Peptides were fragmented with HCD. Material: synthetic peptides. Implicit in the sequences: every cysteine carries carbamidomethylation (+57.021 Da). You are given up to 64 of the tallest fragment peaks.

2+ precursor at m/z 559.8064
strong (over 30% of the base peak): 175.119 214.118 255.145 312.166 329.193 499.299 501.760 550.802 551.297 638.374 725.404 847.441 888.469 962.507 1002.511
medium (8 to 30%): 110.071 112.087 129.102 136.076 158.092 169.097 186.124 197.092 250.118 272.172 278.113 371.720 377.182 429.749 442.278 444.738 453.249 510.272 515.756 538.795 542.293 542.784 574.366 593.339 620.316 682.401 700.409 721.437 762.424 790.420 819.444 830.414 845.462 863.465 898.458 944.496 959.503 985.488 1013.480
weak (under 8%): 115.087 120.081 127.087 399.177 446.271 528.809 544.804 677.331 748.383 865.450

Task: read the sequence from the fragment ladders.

Precursor neutral mass is 1117.598 Da (m/z 559.8064, charge state 2+).

Beginning at water plus a proton (19.018), read the y ions from the C-terminus:
y1 175.119: +156.101 = R
y2 272.172: +97.053 = P
y3 329.193: +57.021 = G
y4 442.278: +113.085 = L/I
y5 499.299: +57.021 = G
Taking the last y ion from MH+ leaves 619.31 = residues left unassigned

Beginning at a proton (1.007), read the b ions from the N-terminus:
b2 214.118: +213.111 = a gap that fits G + R, or N + V (order open)
b3 377.182: +163.064 = Y
b5 620.316: +243.134 = a gap that fits D + K, or R + S (order open)
b6 677.331: +57.015 = G
b7 790.420: +113.089 = L/I
b8 847.441: +57.021 = G
b9 944.496: +97.055 = P
MH+ less water exceeds the last b ion by 156.10, corresponding to R

Together the steps give <gap 213.111>Y<gap 243.134>GLGPR, with each open stretch written as its mass. L is written for L/I.

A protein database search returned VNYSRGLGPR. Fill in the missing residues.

213.111: VN, 213.111 by calculation
243.134: SR, 243.133 by calculation
Whole peptide: calculated 1117.599 Da, measured 1117.598.

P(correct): 99%
Annotation: 112.087 = Imm-R-NH3 | 136.076 = Imm-Y | 158.092 = y_1-NH3 | 175.119 = y_1 | 186.124 = a_2 | 197.092 = b_2-NH3 | 214.118 = b_2 | 250.118 = internal NY-CO | 255.145 = y_2-NH3 | 272.172 = y_2 | 278.113 = internal NY | 312.166 = y_3-NH3 | 329.193 = y_3 | 371.720 = y_7 2+ | 377.182 = b_3 | 442.278 = y_4 | 444.738 = y_8-NH3 2+ | 453.249 = y_8 2+ | 499.299 = y_5 | 501.760 = y_9-NH3 2+ | 510.272 = y_9 2+ | 550.802 = precursor-H2O 2+ | 551.297 = precursor-NH3 2+ | 620.316 = b_5 | 638.374 = y_6-NH3 | 677.331 = b_6 | 725.404 = y_7-NH3 | 762.424 = a_7 | 790.420 = b_7 | 819.444 = a_8 | 830.414 = b_8-NH3 | 847.441 = b_8 | 888.469 = y_8-NH3 | 944.496 = b_9 | 1002.511 = y_9-NH3